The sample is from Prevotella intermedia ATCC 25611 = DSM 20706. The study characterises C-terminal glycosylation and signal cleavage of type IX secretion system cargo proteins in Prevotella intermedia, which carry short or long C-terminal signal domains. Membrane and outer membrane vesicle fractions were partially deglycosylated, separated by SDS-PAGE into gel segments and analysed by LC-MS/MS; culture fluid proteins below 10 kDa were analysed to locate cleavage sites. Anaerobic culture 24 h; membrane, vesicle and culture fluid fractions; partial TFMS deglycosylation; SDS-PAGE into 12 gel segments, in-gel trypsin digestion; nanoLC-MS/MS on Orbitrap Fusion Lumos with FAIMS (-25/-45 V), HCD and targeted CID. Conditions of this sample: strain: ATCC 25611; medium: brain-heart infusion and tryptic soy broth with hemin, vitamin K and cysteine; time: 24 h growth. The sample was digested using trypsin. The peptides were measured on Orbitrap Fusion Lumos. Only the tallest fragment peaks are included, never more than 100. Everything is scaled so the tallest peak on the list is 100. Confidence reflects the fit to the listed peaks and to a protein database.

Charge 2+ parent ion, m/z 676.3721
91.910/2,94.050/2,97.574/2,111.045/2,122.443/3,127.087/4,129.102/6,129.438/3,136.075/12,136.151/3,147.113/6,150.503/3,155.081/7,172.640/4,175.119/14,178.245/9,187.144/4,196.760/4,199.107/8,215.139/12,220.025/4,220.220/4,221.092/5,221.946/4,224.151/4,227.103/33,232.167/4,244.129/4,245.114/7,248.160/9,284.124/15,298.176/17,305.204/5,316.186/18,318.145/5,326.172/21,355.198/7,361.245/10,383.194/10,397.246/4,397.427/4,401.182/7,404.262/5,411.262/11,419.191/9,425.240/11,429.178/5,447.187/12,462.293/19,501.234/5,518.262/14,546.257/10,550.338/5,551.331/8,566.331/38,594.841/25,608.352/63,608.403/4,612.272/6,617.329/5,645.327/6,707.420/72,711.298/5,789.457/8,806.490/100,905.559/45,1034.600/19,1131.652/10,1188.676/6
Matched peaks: 175.119: y1 +R, 404.262: y3 +TK, 551.331: y4 +F, 608.352: y5 +G, 707.420: y6 +V, 806.490: y7 +V, 905.559: y8 +V, 1034.600: y9 +E, 1131.652: y10 +P, 566.331: y10 2+, 1188.676: y11 +G, 594.841: y11 2+, 221.092: b2 +YG, 318.145: b3 +P, 447.187: b4 +E, 546.257: b5 +V, 645.327: b6 +V, 789.457: y7-NH3, 429.178: b4-H2O, 419.191: a4, 518.262: a5, 617.329: a6, 127.087: internal GP-CO, 155.081: internal GP, 199.107: internal PE-CO, 227.103: internal PE, 284.124: internal GPE, 326.172: internal PEV, 383.194: internal GPEV, 425.240: internal PEVV, 136.075: immonium Y
Peptide call: YGPEVVVGFTKR
Confidence: very high, 99%
Molecular formula: C63H98N16O17
Intensity explained: 72%
Bond coverage: 10 of 11
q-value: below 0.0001
Neutral mass: 1350.730 Da
Order not fixed by the main ion series: T10-K11